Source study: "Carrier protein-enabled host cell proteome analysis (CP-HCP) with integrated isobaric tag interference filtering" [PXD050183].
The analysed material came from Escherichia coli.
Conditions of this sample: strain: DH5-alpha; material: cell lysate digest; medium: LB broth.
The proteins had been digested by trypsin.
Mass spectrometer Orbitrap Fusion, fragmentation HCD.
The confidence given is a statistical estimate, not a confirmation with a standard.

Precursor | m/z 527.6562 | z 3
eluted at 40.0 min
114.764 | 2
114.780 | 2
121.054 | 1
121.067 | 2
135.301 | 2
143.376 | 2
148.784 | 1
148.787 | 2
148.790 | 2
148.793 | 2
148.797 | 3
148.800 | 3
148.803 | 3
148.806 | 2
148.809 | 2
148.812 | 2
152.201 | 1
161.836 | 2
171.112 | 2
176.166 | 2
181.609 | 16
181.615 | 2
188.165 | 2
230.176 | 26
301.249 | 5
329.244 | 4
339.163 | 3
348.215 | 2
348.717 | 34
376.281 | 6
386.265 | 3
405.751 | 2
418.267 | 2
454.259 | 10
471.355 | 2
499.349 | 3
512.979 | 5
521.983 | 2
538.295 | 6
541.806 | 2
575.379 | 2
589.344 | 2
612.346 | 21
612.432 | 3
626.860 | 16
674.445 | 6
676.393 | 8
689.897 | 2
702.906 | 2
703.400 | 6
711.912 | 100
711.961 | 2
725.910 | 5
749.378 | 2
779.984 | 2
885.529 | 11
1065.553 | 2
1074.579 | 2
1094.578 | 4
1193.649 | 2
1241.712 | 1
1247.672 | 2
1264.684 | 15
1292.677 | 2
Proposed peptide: (tmt)-VGLLTGDVAQK(tmt) with a sodium ion in place of a proton (+21.982 Da) (unlocalised), probability 40%
Neutral mass: 1579.947 Da
Marked peaks: 301.249 is a1, 329.244 is b1, 376.281 is y1, 386.265 is b2, 471.355 is a3, 499.349 is b3, 521.983 is parent-NH3+++, 541.806 is y8++, 575.379 is y3, 589.344 is y9-H2O++, 612.432 is b4, 626.860 is y10++, 674.445 is y4